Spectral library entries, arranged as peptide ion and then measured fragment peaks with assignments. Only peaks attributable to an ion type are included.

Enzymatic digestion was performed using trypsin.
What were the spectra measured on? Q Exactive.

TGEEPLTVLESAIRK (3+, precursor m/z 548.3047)
159.077=0.96 = b2
173.129=0.20 = TV-CO internal
183.113=0.24 = TV-H2O internal
183.149=0.46 = PL-CO internal
187.071=0.40 = GE internal
187.144=0.20 = LT-CO internal
197.128=0.11 = LT-H2O internal
200.140=0.17 = y3-NH3++
201.123=0.41 = TV internal
211.144=0.53 = PL internal
213.160=0.10 = VL internal
215.138=0.22 = LT internal
231.097=0.10 = EE-CO internal
241.081=0.17 = EE-H2O internal
259.094=0.14 = EE internal
288.119=0.56 = b3
294.181=0.39 = PLT-H2O internal
312.191=0.49 = PLT internal
316.112=0.12 = GEE internal
487.335=0.14 = y4
508.805=0.15 = y9++
574.369=0.74 = y5
613.877=0.43 = y11++
703.409=0.92 = y6
816.493=1.00 = y7
915.566=0.42 = y8
1016.610=0.67 = y9
1226.741=0.18 = y11
How sure: near certain

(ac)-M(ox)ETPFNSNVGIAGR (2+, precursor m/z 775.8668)
162.057=0.09 = a1
171.113=0.08 = GI internal
175.119=0.10 = y1
190.053=0.85 = b1
202.082=0.03 = NS internal
203.103=0.09 = ET-CO internal
213.088=0.10 = ET-H2O internal
217.134=0.18 = PF-CO internal
231.098=0.08 = ET internal
232.141=0.12 = y2
245.129=0.11 = PF internal
255.098=0.10 = b2-CH4SO
303.179=0.32 = y3
319.097=0.18 = b2
356.146=0.08 = b3-CH4SO
359.171=0.08 = PFN internal
402.136=0.03 = b3-H2O
416.265=0.03 = y4
420.146=0.17 = b3
473.286=0.28 = y5
557.787=0.03 = y11-NH3++
566.297=0.08 = y11++
572.353=0.10 = y6
686.397=0.10 = y7
773.426=0.27 = y8
887.472=0.25 = y9
1034.532=0.13 = y10
1114.563=0.09 = y11-NH3
1131.593=0.93 = y11
1132.592=1.00 = y11 isotope
How sure: near certain

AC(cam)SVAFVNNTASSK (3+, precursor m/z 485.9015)
204.080=0.20 = a2
232.076=0.50 = b2
234.145=0.47 = y2
240.134=0.31 = SVA-H2O internal
258.145=0.34 = SVA internal
301.096=0.33 = b3-H2O
319.107=0.18 = b3
321.178=0.73 = y3
392.216=0.58 = y4
400.165=0.20 = b4-H2O
418.177=0.22 = b4
475.252=0.18 = y5-H2O
489.208=0.31 = b5
493.262=0.53 = y5
590.279=0.20 = y6-NH3
607.305=0.62 = y6
618.272=0.20 = b6-H2O
704.321=0.48 = y7-NH3
721.349=1.00 = y7
803.395=0.21 = y8-NH3
820.418=0.19 = y8
How sure: near certain

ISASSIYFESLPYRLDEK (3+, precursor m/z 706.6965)
159.076=0.22 = SA internal
173.129=0.67 = a2
183.113=0.45 = b2-H2O
201.124=0.60 = b2
228.097=0.20 = SAS-H2O internal
246.109=0.10 = SAS internal
254.150=0.34 = b3-H2O
258.145=0.37 = y2-H2O
276.155=0.36 = y2
283.144=0.19 = YF-CO internal
311.139=0.08 = YF internal
341.183=0.17 = b4-H2O
346.137=0.06 = FES-H2O internal
346.178=0.06 = SIY-H2O internal
359.193=0.05 = b4
364.148=0.06 = FES internal
364.188=0.09 = SIY internal
428.214=0.18 = b5-H2O
645.339=0.06 = PYRLD internal
660.367=0.06 = y5
836.927=0.08 = y13++
920.481=1.00 = y7
959.483=0.17 = y16++
1033.563=0.17 = y8
1120.599=0.51 = y9
1249.647=0.38 = y10
1396.720=0.47 = y11
1559.776=0.49 = y12
How sure: near certain

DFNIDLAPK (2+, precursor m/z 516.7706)
169.097=0.01 = AP internal
200.139=0.10 = NI-CO internal
201.123=0.07 = ID-CO internal
226.155=0.09 = y2-H2O
228.134=0.14 = NI internal
229.119=0.03 = ID internal
235.108=1.00 = a2
244.166=0.50 = y2
245.091=0.02 = b2-H2O
263.103=0.12 = b2
315.202=0.15 = y3
343.163=0.07 = NID internal
377.144=0.03 = b3
428.286=0.08 = y4
456.248=0.05 = NIDL internal
543.315=0.15 = y5
656.396=0.09 = y6
753.415=0.06 = y7-NH3
770.446=0.20 = y7
How sure: near certain

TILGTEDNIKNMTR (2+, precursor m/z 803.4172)
171.113=0.08 = LG internal
175.120=0.16 = y1
187.145=1.00 = a2
215.139=0.68 = b2
521.250=0.13 = y4
639.808=0.12 = y11++
649.341=0.20 = y5
696.353=0.61 = y12++
876.468=0.20 = y7
991.504=0.16 = y8
1278.608=0.50 = y11
1391.700=0.40 = y12
How sure: near certain